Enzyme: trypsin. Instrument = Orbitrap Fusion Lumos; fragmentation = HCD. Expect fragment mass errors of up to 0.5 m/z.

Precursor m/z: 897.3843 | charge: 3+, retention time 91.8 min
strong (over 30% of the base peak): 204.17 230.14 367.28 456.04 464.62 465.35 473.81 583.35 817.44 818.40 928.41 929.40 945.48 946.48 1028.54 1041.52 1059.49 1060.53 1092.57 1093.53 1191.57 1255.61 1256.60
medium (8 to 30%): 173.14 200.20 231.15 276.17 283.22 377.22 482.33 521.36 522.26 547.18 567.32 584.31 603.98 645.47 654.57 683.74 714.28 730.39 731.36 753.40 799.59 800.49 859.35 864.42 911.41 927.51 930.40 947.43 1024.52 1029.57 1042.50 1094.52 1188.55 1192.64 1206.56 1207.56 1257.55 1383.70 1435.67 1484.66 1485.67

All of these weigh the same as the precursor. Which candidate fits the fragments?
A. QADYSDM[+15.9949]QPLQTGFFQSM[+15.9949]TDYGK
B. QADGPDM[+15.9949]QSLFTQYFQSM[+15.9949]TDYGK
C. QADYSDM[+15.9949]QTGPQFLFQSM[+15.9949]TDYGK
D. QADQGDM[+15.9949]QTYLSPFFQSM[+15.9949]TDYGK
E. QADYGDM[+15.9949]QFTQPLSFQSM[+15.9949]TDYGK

QADGPDM[+15.9949]QSLFTQYFQSM[+15.9949]TDYGK, candidate B. In terms of matched b and y ions, the counts are 11 for A, 20 for B, 12 for C, 11 for D and 12 for E.

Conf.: 0.99
Peak assignments:
b2: 200.20
y2: 204.17
y3: 367.28
y4: 482.33
b6-NH3: 567.32
y5: 583.35
b11 2+: 603.98
b12-H2O 2+: 645.47
b12 2+: 654.57
b7-NH3: 714.28
y6: 730.39
y7: 817.44
y7 M+1: 818.40
b8: 859.35
y8-H2O: 927.51
y8: 945.48
b10-H2O: 1041.52
b10: 1059.49
b10 M+1: 1060.53
y9: 1092.57
y9 M+1: 1093.53
y20 2+ or b11-H2O: 1188.55
b11: 1206.56
b11 M+1: 1207.56
y10: 1255.61
y10 M+1: 1256.60
y11: 1383.70
b13: 1435.67
y12: 1484.66
y12 M+1: 1485.67